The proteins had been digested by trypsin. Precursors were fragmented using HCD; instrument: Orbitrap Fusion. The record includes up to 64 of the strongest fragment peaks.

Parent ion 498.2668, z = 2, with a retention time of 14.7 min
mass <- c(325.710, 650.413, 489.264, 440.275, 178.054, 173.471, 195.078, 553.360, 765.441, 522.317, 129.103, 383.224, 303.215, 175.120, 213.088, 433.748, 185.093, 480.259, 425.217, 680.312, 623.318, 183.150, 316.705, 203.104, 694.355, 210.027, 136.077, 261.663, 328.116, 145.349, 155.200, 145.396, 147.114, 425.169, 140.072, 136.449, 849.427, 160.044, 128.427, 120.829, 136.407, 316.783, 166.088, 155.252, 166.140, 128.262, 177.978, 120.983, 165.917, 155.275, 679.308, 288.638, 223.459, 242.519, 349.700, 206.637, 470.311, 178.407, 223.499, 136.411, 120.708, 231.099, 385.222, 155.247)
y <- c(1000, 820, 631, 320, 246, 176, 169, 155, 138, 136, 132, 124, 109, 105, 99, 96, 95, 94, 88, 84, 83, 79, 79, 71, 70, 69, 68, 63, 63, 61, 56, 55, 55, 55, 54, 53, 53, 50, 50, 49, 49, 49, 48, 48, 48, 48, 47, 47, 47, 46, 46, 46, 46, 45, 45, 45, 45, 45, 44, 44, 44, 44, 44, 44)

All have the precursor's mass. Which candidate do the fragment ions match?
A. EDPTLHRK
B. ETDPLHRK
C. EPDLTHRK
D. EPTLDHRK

Option B. Ion matches (b and y): 7 for A, 12 for B, 7 for C and 7 for D.

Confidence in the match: 0.99
Peak annotations:
- y1-H2O, 129.10
- y1, 147.11
- a2, 203.10
- b2-H2O, 213.09
- b2, 231.10
- y2, 303.22
- y5++, 325.71
- b3-H2O, 328.12
- y6++, 383.22
- b4-H2O, 425.17
- b7++, 425.22
- y7++, 433.75
- y3, 440.28
- parent-H2O++, 489.26
- y4, 553.36
- y5, 650.41
- y6, 765.44
- b7, 849.43